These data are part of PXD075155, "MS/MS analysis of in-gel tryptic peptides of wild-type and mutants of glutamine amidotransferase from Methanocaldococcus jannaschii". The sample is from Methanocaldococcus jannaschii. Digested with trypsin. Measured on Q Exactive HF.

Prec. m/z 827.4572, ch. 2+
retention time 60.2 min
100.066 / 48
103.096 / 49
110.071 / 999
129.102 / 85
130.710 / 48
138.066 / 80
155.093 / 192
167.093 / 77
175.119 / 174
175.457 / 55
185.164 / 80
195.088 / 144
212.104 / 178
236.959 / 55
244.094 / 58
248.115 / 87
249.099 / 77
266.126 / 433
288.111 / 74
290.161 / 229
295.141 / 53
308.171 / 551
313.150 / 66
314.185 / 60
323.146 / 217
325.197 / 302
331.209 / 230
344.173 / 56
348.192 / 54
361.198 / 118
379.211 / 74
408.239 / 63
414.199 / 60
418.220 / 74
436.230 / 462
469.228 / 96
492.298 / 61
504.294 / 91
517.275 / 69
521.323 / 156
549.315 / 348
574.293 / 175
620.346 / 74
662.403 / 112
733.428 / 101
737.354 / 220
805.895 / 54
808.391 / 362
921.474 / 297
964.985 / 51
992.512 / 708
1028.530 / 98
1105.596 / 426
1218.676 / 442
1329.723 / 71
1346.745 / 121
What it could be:
  LGHQLIALAYGGEVGR - 0.99
Mass error: +0.0 ppm
Cleavages seen: 11 of 15
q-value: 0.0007
From protein: GMP synthase [glutamine-hydrolyzing] subunit A (guaAA, Q58970)
Protein's organism: Methanocaldococcus jannaschii
Observed mass: 1652.900 Da
Cleavage: one end was not made by the enzyme
Order taken from the database: L1-H3, G12-E13, V14-G15
Peak identities:
100.066 / 48 "unknown"
103.096 / 49 "unknown"
110.071 / 999 "H immonium"
129.102 / 85 "unknown"
130.710 / 48 "unknown"
138.066 / 80 "unknown"
155.093 / 192 "unknown"
167.093 / 77 "int. GH-28"
175.119 / 174 "y_1"
175.457 / 55 "unknown"
185.164 / 80 "unknown"
195.088 / 144 "int. GH"
212.104 / 178 "unknown"
236.959 / 55 "unknown"
244.094 / 58 "int. GGE"
248.115 / 87 "unknown"
249.099 / 77 "unknown"
266.126 / 433 "int. HQ"
288.111 / 74 "unknown"
290.161 / 229 "b_3-18"
295.141 / 53 "unknown"
308.171 / 551 "b_3"
313.150 / 66 "unknown"
314.185 / 60 "y_3-17"
323.146 / 217 "int. GHQ"
325.197 / 302 "unknown"
331.209 / 230 "y_3"
344.173 / 56 "unknown"
348.192 / 54 "int. LAY"
361.198 / 118 "unknown"
379.211 / 74 "int. HQL"
408.239 / 63 "unknown"
414.199 / 60 "unknown"
418.220 / 74 "b_4-18"
436.230 / 462 "b_4"
469.228 / 96 "unknown"
492.298 / 61 "unknown"
504.294 / 91 "unknown"
517.275 / 69 "y_5"
521.323 / 156 "unknown"
549.315 / 348 "b_5"
574.293 / 175 "y_6"
620.346 / 74 "unknown"
662.403 / 112 "b_6"
733.428 / 101 "b_7"
737.354 / 220 "y_7"
805.895 / 54 "unknown"
808.391 / 362 "y_8"
921.474 / 297 "y_9"
964.985 / 51 "unknown"
992.512 / 708 "y_10"
1028.530 / 98 "unknown"
1105.596 / 426 "y_11"
1218.676 / 442 "y_12"
1329.723 / 71 "y_13-17"
1346.745 / 121 "y_13"